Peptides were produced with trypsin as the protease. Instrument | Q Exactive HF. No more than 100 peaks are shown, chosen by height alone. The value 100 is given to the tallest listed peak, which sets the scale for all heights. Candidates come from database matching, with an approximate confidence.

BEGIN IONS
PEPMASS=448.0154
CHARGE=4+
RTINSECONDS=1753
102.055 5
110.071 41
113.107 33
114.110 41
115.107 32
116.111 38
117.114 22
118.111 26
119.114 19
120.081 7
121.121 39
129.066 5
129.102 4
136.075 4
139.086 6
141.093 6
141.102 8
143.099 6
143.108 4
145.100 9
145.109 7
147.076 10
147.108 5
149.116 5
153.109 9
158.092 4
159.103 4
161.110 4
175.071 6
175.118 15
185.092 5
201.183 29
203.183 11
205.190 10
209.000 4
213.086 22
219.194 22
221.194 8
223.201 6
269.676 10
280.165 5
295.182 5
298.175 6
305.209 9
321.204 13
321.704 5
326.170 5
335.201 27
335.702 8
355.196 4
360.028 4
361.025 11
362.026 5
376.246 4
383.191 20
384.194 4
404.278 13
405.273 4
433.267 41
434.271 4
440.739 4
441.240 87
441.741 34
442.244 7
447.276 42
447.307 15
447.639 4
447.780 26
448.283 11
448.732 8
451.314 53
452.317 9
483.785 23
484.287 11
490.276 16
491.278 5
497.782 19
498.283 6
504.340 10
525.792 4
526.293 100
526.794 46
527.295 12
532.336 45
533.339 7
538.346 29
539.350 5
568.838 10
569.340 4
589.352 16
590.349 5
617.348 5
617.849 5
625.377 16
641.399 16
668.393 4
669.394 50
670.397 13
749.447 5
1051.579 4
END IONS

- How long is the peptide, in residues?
  It contains 11 residues.

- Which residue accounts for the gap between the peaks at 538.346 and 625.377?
  The interval measures 87.031 and matches serine (S), residue mass 87.032.

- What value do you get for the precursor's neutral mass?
  A neutral mass of 1788.032 Da follows from (m/z − 1.00728) × 4.

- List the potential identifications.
  1) (itraq8)-QVHPDIGISSK(itraq8): 99%

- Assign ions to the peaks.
  451.314: y1 | 538.346: y2 | 269.676: y2^2 | 625.377: y3 | 433.267: b1 | 532.336: b2 | 669.394: b3 | 335.201: b3^2 | 441.240: b5^2 | 497.782: b6^2 | 1051.579: b7 | 526.293: b7^2 | 617.348: b9-18^2 | 405.273: a1 | 504.340: a2 | 641.399: a3 | 147.076: internal-SS-28 | 175.071: internal-SS | 185.092: internal-PD-28 | 213.086: internal-PD | 326.170: internal-PDI | 383.191: internal-PDIG | 110.071: imm. H | 305.209: whole tag | 113.107: reporter | 114.110: reporter | 115.107: reporter | 116.111: reporter | 117.114: reporter | 118.111: reporter | 119.114: reporter | 121.121: reporter | 335.702: b3^2 M+1 | 384.194: internal-PDIG M+1 | 434.271: b1 M+1 | 441.741: b5^2 M+1 | 442.244: b5^2 M+2 | 452.317: y1 M+1 | 498.283: b6^2 M+1 | 526.794: b7^2 M+1 | 527.295: b7^2 M+2 | 533.339: b2 M+1 | 539.350: y2 M+1 | 617.849: b9-18^2 M+1 | 670.397: b3 M+1

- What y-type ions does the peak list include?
  y1, y2 and y3.

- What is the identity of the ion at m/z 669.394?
  m/z: 669.394 | Ion: b3 | Description: the first 3 residues (QVH), charge 1+

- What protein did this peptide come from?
  Histone H2B.2 (P05621), residues 73 to 83 (other genes whose proteins hold it: 79).